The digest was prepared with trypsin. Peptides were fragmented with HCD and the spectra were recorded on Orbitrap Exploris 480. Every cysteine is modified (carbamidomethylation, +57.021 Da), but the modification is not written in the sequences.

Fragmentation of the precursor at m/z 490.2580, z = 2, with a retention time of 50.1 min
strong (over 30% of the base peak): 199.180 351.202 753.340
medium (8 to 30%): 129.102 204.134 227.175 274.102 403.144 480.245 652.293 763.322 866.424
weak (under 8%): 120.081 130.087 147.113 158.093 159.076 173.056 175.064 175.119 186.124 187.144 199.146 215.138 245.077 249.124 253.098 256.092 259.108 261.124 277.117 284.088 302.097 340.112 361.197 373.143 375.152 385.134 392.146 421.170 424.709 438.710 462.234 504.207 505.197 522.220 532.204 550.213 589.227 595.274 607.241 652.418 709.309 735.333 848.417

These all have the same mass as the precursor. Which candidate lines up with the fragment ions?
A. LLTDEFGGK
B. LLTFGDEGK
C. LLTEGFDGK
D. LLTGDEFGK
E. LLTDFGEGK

Select D (LLTGDEFGK).

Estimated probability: 0.99
Fragment assignments: Imm-F = 120.081; y1-H2O = 129.102; y1-NH3 = 130.087; y1 = 147.113; int TG = 159.076; int GD = 173.056; y2-H2O = 186.124; int LT-CO = 187.144; a2 = 199.180; y2 = 204.134; int LT = 215.138; b2 = 227.175; int DE = 245.077; int EF-CO = 249.124; int TGD-H2O = 256.092; int EF-H2O = 259.108; int TGD = 274.102; int EF = 277.117; int GDE-H2O = 284.088; int GDE = 302.097; y3 = 351.202; int DEF = 392.146; int TGDE = 403.144; y8-H2O(2+) = 424.709; y4-H2O = 462.234; y4 = 480.245; y5 = 595.274; y6 = 652.293; y7-H2O = 735.333; y7 = 753.340; y8-H2O = 848.417; y8 = 866.424